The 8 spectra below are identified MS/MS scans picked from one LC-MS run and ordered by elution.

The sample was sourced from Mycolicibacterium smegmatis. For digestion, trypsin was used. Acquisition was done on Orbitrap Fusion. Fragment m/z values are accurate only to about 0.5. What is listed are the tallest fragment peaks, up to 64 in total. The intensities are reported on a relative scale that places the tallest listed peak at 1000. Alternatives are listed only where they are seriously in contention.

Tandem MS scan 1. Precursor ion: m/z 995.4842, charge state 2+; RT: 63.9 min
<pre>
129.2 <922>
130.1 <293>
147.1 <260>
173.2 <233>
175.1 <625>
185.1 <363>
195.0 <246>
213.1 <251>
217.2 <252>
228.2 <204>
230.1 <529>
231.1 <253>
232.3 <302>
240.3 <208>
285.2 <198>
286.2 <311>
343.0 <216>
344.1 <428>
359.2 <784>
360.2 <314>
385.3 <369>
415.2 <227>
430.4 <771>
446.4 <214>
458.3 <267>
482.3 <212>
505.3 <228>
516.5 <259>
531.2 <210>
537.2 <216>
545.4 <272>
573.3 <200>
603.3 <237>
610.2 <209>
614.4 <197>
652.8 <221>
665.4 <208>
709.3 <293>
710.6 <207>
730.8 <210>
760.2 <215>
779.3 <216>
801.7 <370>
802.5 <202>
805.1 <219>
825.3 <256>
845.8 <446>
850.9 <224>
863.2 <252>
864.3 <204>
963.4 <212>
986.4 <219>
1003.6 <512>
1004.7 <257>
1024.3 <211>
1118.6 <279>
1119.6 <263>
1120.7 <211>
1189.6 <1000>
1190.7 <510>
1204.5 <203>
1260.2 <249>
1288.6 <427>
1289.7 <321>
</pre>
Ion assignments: y1 at 175.1, b2-NH3 at 213.1, y2-H2O at 228.2, b2 at 230.1, b3 at 359.2, y4 at 430.4, b4 at 458.3, y5 at 545.4, b5 at 573.3, y13++ at 709.3, y9 at 1003.6, y9 M+1 at 1004.7, y10 at 1118.6, y11 at 1189.6, y11 M+1 at 1190.7, y12 at 1288.6, y12 M+1 at 1289.7
Best match: TKEVDEVADESLEDLAAR
Probability correct: 0.99
Modifications: none
Formula: C82H136N22O35

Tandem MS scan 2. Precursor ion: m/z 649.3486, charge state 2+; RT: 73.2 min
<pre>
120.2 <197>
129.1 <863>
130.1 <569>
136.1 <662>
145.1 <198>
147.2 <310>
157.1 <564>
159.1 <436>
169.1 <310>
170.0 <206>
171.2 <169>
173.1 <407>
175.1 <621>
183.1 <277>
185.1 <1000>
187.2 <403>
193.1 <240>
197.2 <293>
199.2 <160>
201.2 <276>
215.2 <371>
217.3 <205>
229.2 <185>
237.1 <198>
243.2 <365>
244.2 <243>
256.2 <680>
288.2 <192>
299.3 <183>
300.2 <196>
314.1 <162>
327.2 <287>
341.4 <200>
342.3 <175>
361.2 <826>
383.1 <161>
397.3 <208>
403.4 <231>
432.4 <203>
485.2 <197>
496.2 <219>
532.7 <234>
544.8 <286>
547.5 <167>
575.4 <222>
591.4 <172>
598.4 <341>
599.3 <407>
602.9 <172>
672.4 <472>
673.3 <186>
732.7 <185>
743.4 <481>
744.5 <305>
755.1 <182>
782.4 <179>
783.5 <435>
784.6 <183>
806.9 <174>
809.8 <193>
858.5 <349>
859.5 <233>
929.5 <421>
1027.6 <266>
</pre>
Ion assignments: a2 at 157.1, imm. W at 159.1, y1 at 175.1, b2 at 185.1, b3 at 256.2, a4 at 341.4, y2 at 361.2, y4 at 575.4, y5 at 672.4, y5 M+1 at 673.3, y6 at 743.4, y7 at 858.5, y7 M+1 at 859.5, y8 at 929.5
Best match: LAALADAPVDWR
Probability correct: 0.99
Modifications: none
Formula: C59H92N16O17

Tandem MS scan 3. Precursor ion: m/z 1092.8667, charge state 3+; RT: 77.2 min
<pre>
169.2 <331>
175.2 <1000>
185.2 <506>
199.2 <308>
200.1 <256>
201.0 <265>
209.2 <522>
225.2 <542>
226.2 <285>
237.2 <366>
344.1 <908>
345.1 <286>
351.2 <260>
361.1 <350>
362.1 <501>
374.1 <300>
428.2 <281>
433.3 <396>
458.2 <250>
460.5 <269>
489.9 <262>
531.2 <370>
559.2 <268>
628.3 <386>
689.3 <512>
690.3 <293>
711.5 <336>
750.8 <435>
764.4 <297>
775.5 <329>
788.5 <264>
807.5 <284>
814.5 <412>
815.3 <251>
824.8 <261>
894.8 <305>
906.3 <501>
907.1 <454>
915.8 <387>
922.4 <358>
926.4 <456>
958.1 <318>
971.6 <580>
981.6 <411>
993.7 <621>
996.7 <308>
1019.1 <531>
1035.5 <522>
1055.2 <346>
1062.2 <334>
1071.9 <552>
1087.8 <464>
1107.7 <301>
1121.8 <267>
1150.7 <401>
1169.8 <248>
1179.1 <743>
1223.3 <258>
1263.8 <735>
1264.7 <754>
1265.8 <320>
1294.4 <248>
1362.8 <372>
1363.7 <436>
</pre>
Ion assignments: y1 at 175.2, b2 at 225.2, b3 at 362.1, b4 at 433.3, y6 at 628.3, y7 at 775.5, y17++ at 906.3, b9 at 922.4, b19++ at 958.1, y9 at 993.7, y12 at 1263.8, y13 at 1362.8
Best match: SHHAGM(+15.99)DAVGDDVGTPTIHVNGVAFFGPVLSR
Probability correct: 0.90
Modifications: oxidation on M6
Formula: C143H218N42O45S

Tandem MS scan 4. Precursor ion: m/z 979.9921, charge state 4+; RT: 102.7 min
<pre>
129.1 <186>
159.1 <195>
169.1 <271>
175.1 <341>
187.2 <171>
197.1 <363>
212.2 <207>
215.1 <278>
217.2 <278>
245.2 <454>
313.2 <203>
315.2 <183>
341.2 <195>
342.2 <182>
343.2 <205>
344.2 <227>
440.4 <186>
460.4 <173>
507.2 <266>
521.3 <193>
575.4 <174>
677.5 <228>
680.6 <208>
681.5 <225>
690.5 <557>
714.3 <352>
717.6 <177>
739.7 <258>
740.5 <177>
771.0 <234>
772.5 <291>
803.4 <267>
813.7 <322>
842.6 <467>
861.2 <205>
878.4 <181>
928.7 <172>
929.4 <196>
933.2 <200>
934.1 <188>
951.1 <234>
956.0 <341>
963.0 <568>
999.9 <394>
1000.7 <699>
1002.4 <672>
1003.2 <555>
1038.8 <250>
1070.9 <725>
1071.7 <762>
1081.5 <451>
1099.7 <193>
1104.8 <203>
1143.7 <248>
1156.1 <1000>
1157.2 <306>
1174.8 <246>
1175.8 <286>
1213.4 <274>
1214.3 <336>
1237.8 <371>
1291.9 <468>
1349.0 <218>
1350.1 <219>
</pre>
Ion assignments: a2 at 169.1, y1 at 175.1, b2 at 197.1, b3 at 344.2, b6 at 677.5, y19+++ at 714.3, y21+++ at 771.0, b8-H2O or y22-H2O+++ at 803.4, y15++ at 813.7, y24+++ at 861.2, y17++ at 928.7, y26+++ at 933.2, y28+++ at 999.9, y18++ at 1002.4, y19++ at 1070.9, y32+++ at 1104.8, y21++ at 1156.1, y22++ at 1213.4, y25++ at 1349.0
Best match: VPFFDAGSVISTDGVDGIHFTEANNRDLGVALAEQVR
Probability correct: 0.90
Modifications: none
Formula: C172H266N48O57

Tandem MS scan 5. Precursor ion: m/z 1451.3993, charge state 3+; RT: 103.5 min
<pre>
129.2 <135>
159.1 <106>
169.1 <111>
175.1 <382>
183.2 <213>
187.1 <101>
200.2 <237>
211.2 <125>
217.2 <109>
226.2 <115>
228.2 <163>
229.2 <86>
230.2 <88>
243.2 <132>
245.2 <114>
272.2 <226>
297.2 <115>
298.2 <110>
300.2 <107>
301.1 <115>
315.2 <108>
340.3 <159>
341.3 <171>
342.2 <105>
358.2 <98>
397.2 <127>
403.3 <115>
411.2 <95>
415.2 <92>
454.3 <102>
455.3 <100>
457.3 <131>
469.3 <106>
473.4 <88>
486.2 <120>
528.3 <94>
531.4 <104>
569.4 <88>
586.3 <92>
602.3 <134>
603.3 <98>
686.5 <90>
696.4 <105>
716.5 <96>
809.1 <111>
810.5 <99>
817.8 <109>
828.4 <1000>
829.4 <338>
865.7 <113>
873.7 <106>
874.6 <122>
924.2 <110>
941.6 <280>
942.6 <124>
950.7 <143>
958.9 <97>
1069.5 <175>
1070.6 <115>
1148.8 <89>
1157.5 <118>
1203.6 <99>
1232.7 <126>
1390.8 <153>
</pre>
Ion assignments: y1 at 175.1, a2 at 200.2, b2 at 228.2, y2-H2O at 272.2, b3-H2O at 297.2, b3 at 315.2, b4-NH3 at 397.2, y3 at 403.3, y4 at 531.4, b6 at 586.3, y5 at 602.3, b7-H2O at 696.4, y7 at 828.4, y7 M+1 at 829.4, y8 at 941.6, y8 M+1 at 942.6, b18++ at 958.9, y9 at 1069.5, y9 M+1 at 1070.6, y10 at 1232.7, y12 at 1390.8
Best match: QVSVDGQPRPLPDPFIVAATQNPIEYEGTYQLPEAQLDR
Probability correct: 0.90
Modifications: none
Formula: C194H299N51O63

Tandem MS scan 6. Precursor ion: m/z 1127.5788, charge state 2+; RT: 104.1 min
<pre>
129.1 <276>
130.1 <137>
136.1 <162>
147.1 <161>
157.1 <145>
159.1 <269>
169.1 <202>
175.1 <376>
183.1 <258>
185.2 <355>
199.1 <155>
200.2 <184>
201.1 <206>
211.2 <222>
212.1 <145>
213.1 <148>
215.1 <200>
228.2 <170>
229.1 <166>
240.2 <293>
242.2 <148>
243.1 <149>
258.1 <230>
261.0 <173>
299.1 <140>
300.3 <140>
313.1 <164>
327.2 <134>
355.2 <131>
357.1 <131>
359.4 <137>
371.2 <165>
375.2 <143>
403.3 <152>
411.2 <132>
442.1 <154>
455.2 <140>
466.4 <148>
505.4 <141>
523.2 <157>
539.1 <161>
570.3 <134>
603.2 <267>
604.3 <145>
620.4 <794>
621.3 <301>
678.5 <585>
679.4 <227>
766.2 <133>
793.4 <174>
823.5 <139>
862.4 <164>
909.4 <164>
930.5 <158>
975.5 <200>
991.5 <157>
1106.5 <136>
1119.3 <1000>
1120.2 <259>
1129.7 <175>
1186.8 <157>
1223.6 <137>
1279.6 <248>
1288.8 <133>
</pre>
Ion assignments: a1 at 129.1, imm. Y at 136.1, y1-H2O at 157.1, y1 at 175.1, a2 at 200.2, b2-NH3 at 211.2, b2 at 228.2, y3-H2O at 375.2, b5 at 505.4, b6-NH3 at 603.2, b6 at 620.4, b6 M+1 at 621.3, y6 at 678.5, y6 M+1 at 679.4, y7 at 793.4, b8 at 862.4, b9 at 975.5, y11 at 1279.6
Best match: RAGYGDIELPIFEDTALFAR
Probability correct: 0.90
Modifications: none
Formula: C103H156N26O31

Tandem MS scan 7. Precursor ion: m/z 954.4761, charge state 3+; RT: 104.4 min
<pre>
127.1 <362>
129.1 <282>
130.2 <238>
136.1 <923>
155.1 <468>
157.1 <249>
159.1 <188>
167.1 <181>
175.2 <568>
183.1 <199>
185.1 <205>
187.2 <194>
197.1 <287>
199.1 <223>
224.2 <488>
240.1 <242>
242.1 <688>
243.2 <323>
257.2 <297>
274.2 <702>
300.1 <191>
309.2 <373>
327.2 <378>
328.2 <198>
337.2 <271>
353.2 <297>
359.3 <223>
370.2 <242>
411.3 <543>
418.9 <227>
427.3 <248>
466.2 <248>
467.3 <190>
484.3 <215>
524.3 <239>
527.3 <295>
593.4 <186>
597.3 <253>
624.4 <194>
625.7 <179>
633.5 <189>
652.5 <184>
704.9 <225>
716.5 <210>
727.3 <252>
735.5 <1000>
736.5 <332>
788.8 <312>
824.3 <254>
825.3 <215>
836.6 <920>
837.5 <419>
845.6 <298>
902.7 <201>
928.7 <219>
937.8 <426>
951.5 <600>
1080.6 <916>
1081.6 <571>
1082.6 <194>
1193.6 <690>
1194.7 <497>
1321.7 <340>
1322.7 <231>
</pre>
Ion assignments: a2 at 127.1, imm. Y at 136.1, b2 at 155.1, y1-H2O at 157.1, y1 at 175.2, b3-H2O at 224.2, b3 at 242.1, y2-NH3 at 257.2, y2 at 274.2, a4 at 327.2, b4-H2O at 337.2, y3 at 411.3, y7++ at 418.9, b5-H2O at 466.2, b5 at 484.3, y4 at 524.3, a6 at 527.3, y10++ at 597.3, b7-H2O at 624.4, y12-H2O++ at 716.5, y6 at 735.5, y6 M+1 at 736.5, y7 at 836.6, y7 M+1 at 837.5, y8 at 951.5, y9 at 1080.6, y9 M+1 at 1081.6, y10 at 1193.6, y10 M+1 at 1194.7, y11 at 1321.7, y11 M+1 at 1322.7
Best match: GPSLEASMSYYLIQQIEDTPNIHVR
Probability correct: 0.99
Modifications: none
Formula: C126H197N33O41S

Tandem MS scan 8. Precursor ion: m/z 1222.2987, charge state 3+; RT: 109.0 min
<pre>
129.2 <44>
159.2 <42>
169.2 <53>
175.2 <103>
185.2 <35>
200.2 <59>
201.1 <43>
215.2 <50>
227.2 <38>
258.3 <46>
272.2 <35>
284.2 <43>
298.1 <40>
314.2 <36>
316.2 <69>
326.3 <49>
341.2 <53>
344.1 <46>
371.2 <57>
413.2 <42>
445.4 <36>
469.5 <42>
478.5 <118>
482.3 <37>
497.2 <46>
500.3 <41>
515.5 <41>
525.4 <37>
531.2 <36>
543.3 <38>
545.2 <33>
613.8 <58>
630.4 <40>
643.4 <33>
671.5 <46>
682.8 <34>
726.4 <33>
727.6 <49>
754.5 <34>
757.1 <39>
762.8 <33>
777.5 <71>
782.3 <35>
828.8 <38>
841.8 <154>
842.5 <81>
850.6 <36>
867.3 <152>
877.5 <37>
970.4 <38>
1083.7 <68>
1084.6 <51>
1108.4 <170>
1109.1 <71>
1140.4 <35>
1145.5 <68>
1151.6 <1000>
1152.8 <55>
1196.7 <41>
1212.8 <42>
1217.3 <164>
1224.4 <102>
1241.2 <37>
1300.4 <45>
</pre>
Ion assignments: y1 at 175.2, b2 at 215.2, y2-NH3 at 314.2, b3 at 344.1, y8++ at 478.5, y4 at 531.2, y5 at 630.4, b7 at 726.4, y16++ at 841.8, y21++ at 1083.7, y31+++ at 1108.4
Best match: VDEPVGELLDRFEQAAVDEVLGAGAEPVEVLSRR
Probability correct: 0.90
Modifications: none
Formula: C159H258N44O55